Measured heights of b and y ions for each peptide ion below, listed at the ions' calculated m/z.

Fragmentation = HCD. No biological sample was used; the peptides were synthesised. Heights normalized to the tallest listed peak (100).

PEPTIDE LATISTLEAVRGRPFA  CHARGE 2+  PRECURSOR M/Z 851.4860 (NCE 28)
[684.902,100] b13(2+)
[829.467,61] b8
[806.962,25] b15(2+)
[286.176,19] b3
[334.176,18] y3
[547.299,16] y5
[437.256,15] y8(2+)
[708.902,13] y13(2+)
[759.425,13] y14(2+)
[652.359,13] y12(2+)
[873.505,11] y8
[185.128,8] b2

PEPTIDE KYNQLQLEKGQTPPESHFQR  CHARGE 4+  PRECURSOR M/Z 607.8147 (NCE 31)
[499.246,100] y8(2+)
[900.432,44] y7
[997.485,41] y8
[337.672,34] y5(2+)
[450.246,29] y3
[674.337,29] y5
[706.357,23] y12(2+)
[716.383,22] b12(2+)
[471.241,18] y12(3+)
[587.305,17] y4
[642.310,17] y11(2+)
[775.410,16] b6
[803.379,16] y6
[294.156,16] y4(2+)
[1017.536,15] b8
[549.770,14] y9(2+)
[136.074,12] imm Y
[647.351,12] b5
[175.119,12] y1
[450.720,12] y7(2+)
[888.494,10] b7
[827.421,10] y14(2+)
[665.859,9] b11(2+)
[534.267,9] b4
[303.178,9] y2
[767.385,8] y19(3+)
[891.450,8] y15(2+)
[947.992,6] y16(2+)
[877.957,6] b15(2+)
[388.208,6] b6(2+)
[632.331,6] y16(3+)
[1098.533,6] y9
[713.031,6] y18(3+)
[1012.021,5] y17(2+)
[770.879,5] y13(2+)
[292.166,4] b2
[1283.613,4] y11
[594.636,3] y15(3+)
[921.473,3] b16(2+)
[601.830,3] b10(2+)
[1145.631,3] b9
[660.338,3] b17(3+)
[514.255,3] y13(3+)
[1431.759,3] b12
[709.360,3] b18(3+)
[551.950,2] y14(3+)
[444.751,2] b7(2+)

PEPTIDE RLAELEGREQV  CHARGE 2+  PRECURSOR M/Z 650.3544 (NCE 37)
[712.399,100] b6
[588.310,82] y5
[470.272,67] b4
[1030.516,65] y9
[1143.600,54] y10
[463.264,53] b8(2+)
[830.437,48] y7
[583.356,45] b5
[769.420,37] b7
[527.786,34] b9(2+)
[591.815,28] b10(2+)
[959.479,26] y8
[717.353,21] y6
[341.230,12] b3
[270.192,10] b2
[246.145,9] y2
[118.086,8] y1
[531.289,4] y4
[356.703,2] b6(2+)

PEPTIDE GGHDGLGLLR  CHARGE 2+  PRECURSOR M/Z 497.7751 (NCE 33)
[440.754,100] y8(2+)
[743.441,95] y7
[628.414,83] y6
[252.109,37] b3
[458.309,28] y4
[367.136,26] b4
[175.119,24] y1
[469.264,15] y9(2+)
[537.242,9] b6
[571.393,8] y5
[424.158,8] b5
[707.347,8] b8
[288.203,4] y2
[820.431,4] b9
[594.263,3] b7
[401.287,3] y3

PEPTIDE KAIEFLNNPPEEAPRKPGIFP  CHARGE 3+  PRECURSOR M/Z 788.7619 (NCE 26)
[717.891,100] y13(2+)
[116.071,63] y1
[930.504,63] b8
[263.139,42] y2
[831.934,36] y15(2+)
[888.476,33] y16(2+)
[962.010,31] y17(2+)
[1026.531,31] y18(2+)
[1083.073,30] y19(2+)
[1125.108,26] b20(2+)
[1118.592,26] y20(2+)
[774.912,25] y14(2+)
[1051.573,24] b19(2+)
[816.461,24] b7
[669.364,21] y12(2+)
[313.223,17] b3
[442.266,14] b4
[491.795,13] y9(2+)
[589.334,13] b5
[465.756,11] b8(2+)
[556.317,9] y10(2+)

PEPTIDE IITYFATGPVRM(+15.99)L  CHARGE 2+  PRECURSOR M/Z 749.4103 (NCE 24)
[688.381,100] y6
[860.466,93] y8
[789.429,87] y7
[1271.645,79] y11
[1007.534,76] y9
[227.175,75] b2
[631.360,61] y5
[328.223,51] b3
[1170.598,34] y10
[435.238,31] y3
[636.326,29] y11(2+)
[638.355,18] b5
[709.392,17] b6
[491.286,15] b4
[279.137,15] y2
[683.863,14] b12(2+)
[1219.683,10] b11
[810.440,10] b7
[504.271,8] y9(2+)
[585.802,8] y10(2+)
[867.461,6] b8
[692.868,5] y12(2+)
[1063.582,3] b10
[1384.729,3] y12
[534.307,2] y4
[395.218,1] y7(2+)
[430.737,1] y8(2+)
[964.514,1] b9
[132.102,1] y1

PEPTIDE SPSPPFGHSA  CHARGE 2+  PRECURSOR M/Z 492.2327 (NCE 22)
[712.341,100] y7
[400.190,60] y8(2+)
[185.092,54] b2
[799.373,51] y8
[272.124,42] b3
[615.289,38] y6
[356.674,36] y7(2+)
[448.717,23] y9(2+)
[177.087,10] y2
[447.709,8] b9(2+)
[404.193,7] b8(2+)
[369.177,7] b4
[308.148,3] y6(2+)

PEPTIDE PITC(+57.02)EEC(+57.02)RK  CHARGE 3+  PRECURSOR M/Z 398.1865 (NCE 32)
[147.113,100] y1
[491.708,19] y7(2+)
[441.184,15] y6(2+)
[721.330,13] y5
[592.287,13] y4
[881.360,8] y6
[463.245,7] y3
[303.214,6] y2
[548.250,6] y8(2+)
[982.408,5] y7
[211.144,4] b2